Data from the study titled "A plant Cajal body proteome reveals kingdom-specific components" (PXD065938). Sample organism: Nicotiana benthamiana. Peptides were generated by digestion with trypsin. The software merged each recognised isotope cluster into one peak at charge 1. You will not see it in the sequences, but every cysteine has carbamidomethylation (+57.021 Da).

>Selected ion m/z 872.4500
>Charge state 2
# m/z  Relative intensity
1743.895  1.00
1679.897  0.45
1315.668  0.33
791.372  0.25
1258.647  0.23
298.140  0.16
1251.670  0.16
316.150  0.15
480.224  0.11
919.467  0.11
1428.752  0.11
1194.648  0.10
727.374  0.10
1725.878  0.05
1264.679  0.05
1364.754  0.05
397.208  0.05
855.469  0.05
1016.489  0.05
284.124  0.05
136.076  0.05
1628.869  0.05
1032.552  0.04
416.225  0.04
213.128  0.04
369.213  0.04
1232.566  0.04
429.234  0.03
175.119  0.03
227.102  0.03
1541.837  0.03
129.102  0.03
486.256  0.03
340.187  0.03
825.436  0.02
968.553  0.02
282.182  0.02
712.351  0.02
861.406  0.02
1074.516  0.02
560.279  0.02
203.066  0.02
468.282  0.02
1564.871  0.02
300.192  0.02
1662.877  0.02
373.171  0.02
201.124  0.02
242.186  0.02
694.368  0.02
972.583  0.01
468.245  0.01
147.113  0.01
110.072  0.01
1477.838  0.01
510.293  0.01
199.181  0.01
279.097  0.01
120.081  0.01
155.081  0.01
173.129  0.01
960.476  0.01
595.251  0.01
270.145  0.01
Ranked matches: {"DSLLGPEIKPVDAM(+15.99)SR": "99%"}
Monoisotopic mass: 1742.8873 Da
Precursor mass error: -1.1 ppm
Matched intensity: 76%
Bonds covered: 11 of 15
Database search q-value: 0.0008
Neutral mass: 1742.885 Da
Interpreted peaks:
m/z 175.119: y(1)
m/z 203.066: b(2)
m/z 284.124: internal GPE
m/z 298.140: b(3)-H2O
m/z 316.150: b(3)
m/z 340.187: internal PEI
m/z 397.208: internal LGPE
m/z 416.225: y(4)-CH4SO
m/z 429.234: b(4)
m/z 468.245: b(5)-H2O
m/z 468.282: internal PEIK
m/z 480.224: y(4)
m/z 486.256: b(5)
m/z 595.251: y(5)
m/z 712.351: b(7)
m/z 727.374: y(7)-CH4SO
m/z 791.372: y(7)
m/z 825.436: b(8)
m/z 855.469: y(8)-CH4SO
m/z 919.467: y(8)
m/z 968.553: y(9)-CH4SO
m/z 1032.552: y(9)
m/z 1194.648: y(11)-CH4SO
m/z 1251.670: y(12)-CH4SO
m/z 1258.647: y(11)
m/z 1264.679: b(12)
m/z 1315.668: y(12)
m/z 1364.754: y(13)-CH4SO
m/z 1428.752: y(13)
m/z 1477.838: y(14)-CH4SO
m/z 1541.837: y(14)
m/z 1564.871: y(15)-CH4SO
m/z 1628.869: y(15)
m/z 1743.895: parent